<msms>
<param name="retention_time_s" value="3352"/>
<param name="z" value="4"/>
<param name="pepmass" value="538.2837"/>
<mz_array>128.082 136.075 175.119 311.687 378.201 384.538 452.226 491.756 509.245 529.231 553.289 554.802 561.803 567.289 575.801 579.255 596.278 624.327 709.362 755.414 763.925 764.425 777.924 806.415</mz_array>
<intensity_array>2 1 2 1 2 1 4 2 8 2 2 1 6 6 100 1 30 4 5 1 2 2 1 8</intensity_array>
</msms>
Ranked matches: {"[Carbamyl]-REEAPSLRPAPPPISGGGYR": "medium, 75%", "anything else": "very low, 25%"}
Precursor neutral mass: 2149.106 Da
Matched peaks: 136.075 -> immonium Y, 175.119 -> y1, 452.226 -> y4, 491.756 -> b8++, 509.245 -> y5, 529.231 -> b4, 567.289 -> b10-NH3++, 575.801 -> b10++, 579.255 -> y6-NH3, 596.278 -> y6, 624.327 -> b11++, 709.362 -> y7, 777.924 -> b14++, 806.415 -> y8

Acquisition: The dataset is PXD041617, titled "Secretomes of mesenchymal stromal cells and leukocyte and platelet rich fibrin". Taxonomy: Homo sapiens. Sample conditions: material: L-PRF conditioned medium; extract: conditioned medium, 3 kDa ultrafiltration. Proteolysis was carried out with trypsin. Fragmentation: HCD; instrument: LTQ Orbitrap Elite.